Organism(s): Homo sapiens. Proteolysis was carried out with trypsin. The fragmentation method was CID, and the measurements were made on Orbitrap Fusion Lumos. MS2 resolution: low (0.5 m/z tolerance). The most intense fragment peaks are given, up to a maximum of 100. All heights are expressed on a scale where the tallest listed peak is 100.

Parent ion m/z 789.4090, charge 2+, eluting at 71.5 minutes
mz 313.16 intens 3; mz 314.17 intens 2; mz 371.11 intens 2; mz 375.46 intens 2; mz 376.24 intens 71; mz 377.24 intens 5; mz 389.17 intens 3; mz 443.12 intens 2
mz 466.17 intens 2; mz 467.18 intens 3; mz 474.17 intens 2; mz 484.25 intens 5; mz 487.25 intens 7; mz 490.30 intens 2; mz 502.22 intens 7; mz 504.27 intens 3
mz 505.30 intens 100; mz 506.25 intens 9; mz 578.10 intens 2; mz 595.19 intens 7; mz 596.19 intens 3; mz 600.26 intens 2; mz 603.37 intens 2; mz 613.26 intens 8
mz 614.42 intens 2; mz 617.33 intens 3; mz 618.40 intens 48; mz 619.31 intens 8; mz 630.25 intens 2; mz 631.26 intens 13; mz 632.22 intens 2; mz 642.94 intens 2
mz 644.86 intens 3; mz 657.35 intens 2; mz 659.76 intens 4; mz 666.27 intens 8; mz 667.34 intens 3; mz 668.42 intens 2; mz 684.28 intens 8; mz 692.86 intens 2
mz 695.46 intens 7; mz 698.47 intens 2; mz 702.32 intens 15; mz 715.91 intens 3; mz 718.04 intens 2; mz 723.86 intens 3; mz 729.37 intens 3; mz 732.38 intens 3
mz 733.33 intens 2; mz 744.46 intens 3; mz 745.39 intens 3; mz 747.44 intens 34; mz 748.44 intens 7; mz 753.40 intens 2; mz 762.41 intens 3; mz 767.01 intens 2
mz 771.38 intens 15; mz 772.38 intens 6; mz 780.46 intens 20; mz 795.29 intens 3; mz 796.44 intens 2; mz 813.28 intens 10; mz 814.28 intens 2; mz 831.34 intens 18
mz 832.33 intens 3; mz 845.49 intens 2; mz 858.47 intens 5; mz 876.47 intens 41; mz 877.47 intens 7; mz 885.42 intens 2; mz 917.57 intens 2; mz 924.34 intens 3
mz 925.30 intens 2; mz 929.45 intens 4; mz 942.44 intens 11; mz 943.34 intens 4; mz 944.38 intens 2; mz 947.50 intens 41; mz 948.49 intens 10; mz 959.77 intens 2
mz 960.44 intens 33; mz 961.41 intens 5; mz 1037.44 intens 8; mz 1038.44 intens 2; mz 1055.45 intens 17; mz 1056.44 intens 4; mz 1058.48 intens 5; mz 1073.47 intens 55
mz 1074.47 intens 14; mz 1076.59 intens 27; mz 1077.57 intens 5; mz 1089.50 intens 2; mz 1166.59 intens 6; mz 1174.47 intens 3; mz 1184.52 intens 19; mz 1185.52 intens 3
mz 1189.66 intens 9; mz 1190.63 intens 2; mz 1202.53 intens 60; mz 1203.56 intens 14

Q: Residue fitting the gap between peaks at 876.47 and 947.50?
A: The spacing comes out at 71.03. That corresponds to alanine (A), residue mass 71.04.

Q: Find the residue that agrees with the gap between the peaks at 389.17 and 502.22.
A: The peaks are 113.05 apart, matching leucine or isoleucine (L/I) with residue mass 113.08.

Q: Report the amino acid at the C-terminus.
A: Lysine, i.e. K.

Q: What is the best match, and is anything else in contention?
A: STAELEAEELEK(+229.16) - 0.99

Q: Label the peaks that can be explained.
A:
b_4-H2O: 371.11
y_1: 376.24
y_1+i: 377.24
b_4: 389.17
b_5-H2O: 484.25
y_2-H2O: 487.25
b_5: 502.22
y_2: 505.30
y_2+i: 506.25
b_6-H2O: 613.26
b_6-H2O+i: 614.42
y_3: 618.40
y_3+i: 619.31
b_6: 631.26
b_6+i: 632.22
b_7-H2O: 684.28
b_7: 702.32
y_4: 747.44
y_4+i: 748.44
prec-H2O^2: 780.46
b_8-H2O: 813.28
b_8-H2O+i: 814.28
b_8: 831.34
b_8+i: 832.33
y_5-H2O: 858.47
y_5: 876.47
y_5+i: 877.47
y_6-H2O: 929.45
b_9-H2O: 942.44
b_9-H2O+i: 943.34
y_6: 947.50
y_6+i: 948.49
b_9: 960.44
b_9+i: 961.41
b_10-H2O: 1055.45
b_10-H2O+i: 1056.44
y_7-H2O: 1058.48
b_10: 1073.47
b_10+i: 1074.47
y_7: 1076.59
y_7+i: 1077.57
b_11-H2O: 1184.52
b_11-H2O+i: 1185.52
y_8: 1189.66
y_8+i: 1190.63
b_11: 1202.53
b_11+i: 1203.56

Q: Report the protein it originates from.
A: Targeting protein for Xklp2 (TPX2, Q9ULW0), residues 385 to 396.

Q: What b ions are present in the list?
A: b4, b5, b6, b7, b8, b9, b10 and b11.

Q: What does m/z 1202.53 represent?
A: The signal at m/z 1202.53 is annotated b_11: the first 11 residues (STAELEAEELE), charge 1+.